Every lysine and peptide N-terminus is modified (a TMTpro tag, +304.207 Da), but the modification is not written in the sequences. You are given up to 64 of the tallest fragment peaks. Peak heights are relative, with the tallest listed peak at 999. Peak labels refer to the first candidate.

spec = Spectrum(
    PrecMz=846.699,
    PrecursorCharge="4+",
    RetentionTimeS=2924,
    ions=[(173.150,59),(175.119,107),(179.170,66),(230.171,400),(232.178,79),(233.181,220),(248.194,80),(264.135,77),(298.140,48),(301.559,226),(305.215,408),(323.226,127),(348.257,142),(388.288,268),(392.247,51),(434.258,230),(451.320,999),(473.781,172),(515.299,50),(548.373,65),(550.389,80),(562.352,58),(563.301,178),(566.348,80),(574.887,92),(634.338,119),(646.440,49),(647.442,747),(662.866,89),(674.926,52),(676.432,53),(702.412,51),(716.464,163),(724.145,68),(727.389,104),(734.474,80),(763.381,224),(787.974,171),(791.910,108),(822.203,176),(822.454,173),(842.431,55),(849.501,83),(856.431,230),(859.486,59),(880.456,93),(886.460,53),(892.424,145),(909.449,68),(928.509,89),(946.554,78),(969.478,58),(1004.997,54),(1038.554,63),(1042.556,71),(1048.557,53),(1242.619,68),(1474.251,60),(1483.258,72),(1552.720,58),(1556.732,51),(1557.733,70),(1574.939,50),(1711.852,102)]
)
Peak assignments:
451.320	y1
647.442	y3
305.215	cleaved tag
434.258	b1
856.431	b9(2+)
763.381	b4
563.301	b2
822.203	p-H3PO4(4+)
822.454	p-H3PO4(4+) M+1
787.974	y9-H3PO4(2+)
716.464	y4-H3PO4
892.424	b5
634.338	b3
791.910	b8(2+)
727.389	b7(2+)
1711.852	b9
574.887	y5-H3PO4(2+)
662.866	b6(2+)
550.389	y2
859.486	internal PEAEK
562.352	internal EK
969.478	b11(2+)
1004.997	b12(2+)
674.926	y7-H3PO4(2+)
1574.939	y9-H3PO4
298.140	internal PEA
Putative peptide: EEAEEKEEEPEAEKS(+79.97)PVK
Posterior probability: 0.99
Chemical formula: C119[13C]28H240N25[15N]8O53P | Calculated monoisotopic mass: 3382.7539 Da | Intensity explained: 57% | Protein match: Neurofilament medium polypeptide (Nefm, P08553) | Taxon: Mus musculus | Precursor neutral mass: 3382.767 Da

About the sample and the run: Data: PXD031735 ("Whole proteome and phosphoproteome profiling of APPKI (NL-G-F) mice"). The analysed material came from Mus musculus. Sample details: material: brain. The protease used was trypsin. The instrument was Q Exactive HF, and the fragmentation method was HCD.